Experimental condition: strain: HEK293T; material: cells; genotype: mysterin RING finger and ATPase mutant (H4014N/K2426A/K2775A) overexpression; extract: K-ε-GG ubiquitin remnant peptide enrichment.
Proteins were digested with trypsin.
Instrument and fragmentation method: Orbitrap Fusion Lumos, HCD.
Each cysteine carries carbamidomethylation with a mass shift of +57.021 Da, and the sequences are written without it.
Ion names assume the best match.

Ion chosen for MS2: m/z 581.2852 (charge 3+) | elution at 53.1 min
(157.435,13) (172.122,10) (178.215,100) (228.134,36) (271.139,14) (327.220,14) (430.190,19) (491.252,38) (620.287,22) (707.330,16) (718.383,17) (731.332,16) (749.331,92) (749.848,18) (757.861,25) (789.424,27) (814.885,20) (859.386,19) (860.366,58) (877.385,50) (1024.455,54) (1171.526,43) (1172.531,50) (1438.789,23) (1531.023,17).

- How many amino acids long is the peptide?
  Residues: 13.

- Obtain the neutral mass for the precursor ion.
  Neutral mass: 1740.834 Da; formula: (m/z − 1.00728) × 3.

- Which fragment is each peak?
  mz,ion
491.252,y4
620.287,y5
749.331,y6
877.385,y7
1024.455,y8
1171.526,y9
707.330,y10++
757.861,y11++
814.885,y12++
228.134,b2
718.383,b5
859.386,y7-H2O
860.366,y7-NH3
430.190,y7-H2O++
1172.531,y9 isotope

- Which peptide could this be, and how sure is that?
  {"INTK(+114.04)FFQEENTEK": "very strong, 99%"}

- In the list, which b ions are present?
  b2 and b5.

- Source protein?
  26S proteasome non-ATPase regulatory subunit 12 (PSMD12, O00232), residues 209 to 221.

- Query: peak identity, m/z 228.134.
  The ion b2 accounts for m/z 228.134: the first 2 residues (IN), charge 1+.